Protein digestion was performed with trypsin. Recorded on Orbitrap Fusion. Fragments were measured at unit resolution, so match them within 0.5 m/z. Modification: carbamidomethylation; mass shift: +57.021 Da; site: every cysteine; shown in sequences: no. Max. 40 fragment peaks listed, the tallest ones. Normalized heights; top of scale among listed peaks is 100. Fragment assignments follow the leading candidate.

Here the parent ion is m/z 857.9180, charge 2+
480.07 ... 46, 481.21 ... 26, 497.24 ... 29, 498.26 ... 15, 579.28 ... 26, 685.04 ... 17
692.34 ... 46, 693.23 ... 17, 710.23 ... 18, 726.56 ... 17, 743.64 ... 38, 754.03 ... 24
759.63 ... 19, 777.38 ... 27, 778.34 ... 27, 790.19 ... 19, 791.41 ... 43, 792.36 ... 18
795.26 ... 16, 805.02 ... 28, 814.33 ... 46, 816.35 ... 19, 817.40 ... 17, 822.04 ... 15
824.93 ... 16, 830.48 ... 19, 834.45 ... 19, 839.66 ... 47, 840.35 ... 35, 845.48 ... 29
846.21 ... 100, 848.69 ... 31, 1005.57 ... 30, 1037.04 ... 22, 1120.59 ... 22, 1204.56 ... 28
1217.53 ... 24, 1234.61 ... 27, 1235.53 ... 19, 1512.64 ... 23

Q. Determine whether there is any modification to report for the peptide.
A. No, nothing to report.

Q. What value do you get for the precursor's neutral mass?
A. 1713.821 Da, where the mass equals 2 times (m/z − 1.00728).

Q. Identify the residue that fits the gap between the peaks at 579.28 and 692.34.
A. The observed gap, 113.06, agrees with the residue mass of leucine or isoleucine (L/I), 113.08.

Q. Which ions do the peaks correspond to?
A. 480.07 [y4]; 579.28 [y5 +V]; 692.34 [y6 +I]; 791.41 [y7 +V]; 1005.57 [y9 +DV]; 1120.59 [y10 +D]; 1234.61 [y11 +N]; 1512.64 [y13 +DY]; 710.23 [b6]; 1217.53 [b11-H2O or y11-NH3]; 848.69 [prec-H2O^2+]; 792.36 [y7 13C]

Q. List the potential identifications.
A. TTDYNDDVVIVAAYR (0.99)

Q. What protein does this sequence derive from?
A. acetyl-CoA C-acyltransferase (KP509_09G065900, A0A8T2U218), residues 41 to 55.

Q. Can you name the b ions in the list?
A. b6.

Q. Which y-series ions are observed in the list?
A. y4, y5, y6, y7, y9, y10, y11 and y13.

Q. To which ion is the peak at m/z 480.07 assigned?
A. The signal at m/z 480.07 is annotated y4: the last 4 residues (AAYR), charge 1+.